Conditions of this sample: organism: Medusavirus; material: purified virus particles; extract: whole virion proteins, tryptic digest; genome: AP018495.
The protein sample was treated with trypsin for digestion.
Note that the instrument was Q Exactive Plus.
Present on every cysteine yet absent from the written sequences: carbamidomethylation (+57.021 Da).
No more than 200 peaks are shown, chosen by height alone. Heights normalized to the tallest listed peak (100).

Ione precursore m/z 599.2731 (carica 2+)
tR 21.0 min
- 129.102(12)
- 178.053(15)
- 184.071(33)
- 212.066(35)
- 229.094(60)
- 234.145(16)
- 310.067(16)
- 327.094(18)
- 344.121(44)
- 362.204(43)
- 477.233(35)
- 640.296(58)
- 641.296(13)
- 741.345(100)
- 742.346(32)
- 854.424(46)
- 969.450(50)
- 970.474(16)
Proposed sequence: NNDLTYDGASK
Estimated confidence: 0.99
Other contenders: none in contention
Modified residues: none | Molecular formula: C49H76N14O21 | Theoretical neutral mass: 1196.5309 Da | Matched intensity: 87% | Measured neutral mass: 1196.532 Da | Residues the ladder does not order: G8-A9, S10-K11
Assigned peaks:
234.145	y2
362.204	y4
477.233	y5
640.296	y6
741.345	y7
854.424	y8
969.450	y9
229.094	b2
344.121	b3
129.102	y1-H2O
212.066	b2-NH3
327.094	b3-NH3
641.296	y6 isotope
742.346	y7 isotope